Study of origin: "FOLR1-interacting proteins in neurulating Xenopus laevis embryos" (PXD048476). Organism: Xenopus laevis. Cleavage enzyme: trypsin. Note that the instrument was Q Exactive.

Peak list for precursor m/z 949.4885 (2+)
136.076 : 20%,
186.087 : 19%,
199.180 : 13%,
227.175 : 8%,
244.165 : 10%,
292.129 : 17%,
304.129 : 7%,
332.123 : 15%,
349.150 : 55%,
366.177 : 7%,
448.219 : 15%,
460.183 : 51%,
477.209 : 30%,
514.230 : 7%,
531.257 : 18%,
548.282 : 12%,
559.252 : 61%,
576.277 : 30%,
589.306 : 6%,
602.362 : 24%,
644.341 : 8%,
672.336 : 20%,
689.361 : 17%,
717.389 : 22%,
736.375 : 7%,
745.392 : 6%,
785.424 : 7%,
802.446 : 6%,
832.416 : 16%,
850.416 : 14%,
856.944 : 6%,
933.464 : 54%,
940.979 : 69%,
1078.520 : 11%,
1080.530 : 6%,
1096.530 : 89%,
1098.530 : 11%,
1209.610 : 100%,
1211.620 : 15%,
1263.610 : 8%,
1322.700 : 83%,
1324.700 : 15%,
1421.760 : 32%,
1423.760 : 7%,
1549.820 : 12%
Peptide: QGYQVILYTDDTTRPK (almost certain, 99%)
PTMs: none
Calculated mass: 1896.9581 Da
Intensity explained: 87%
Backbone bonds with an ion: 11 of 15
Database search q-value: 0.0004
Measured neutral mass: 1896.962 Da
Stretches of unproven order: Q1-G2, T12-R14, P15-K16
Interpreted peaks: {"244.165": "y2+", "602.362": "y5+", "717.389": "y6+", "832.416": "y7+", "933.464": "y8+", "1096.530": "y9+", "1209.610": "y10+", "1322.700": "y11+", "1421.760": "y12+", "1549.820": "y13+", "856.944": "y14++", "186.087": "b2+", "349.150": "b3+", "477.209": "b4+", "576.277": "b5+", "689.361": "b6+", "802.446": "b7+", "1078.520": "y9-H2O+", "332.123": "b3-NH3+", "460.183": "b4-NH3+", "559.252": "b5-NH3+", "672.336": "b6-NH3+", "785.424": "b7-NH3+", "548.282": "a5+", "940.979": "precursor-NH3++", "199.180": "internal IL-CO", "227.175": "internal IL", "292.129": "internal YQ", "448.219": "internal GYQV", "136.076": "immonium Y"}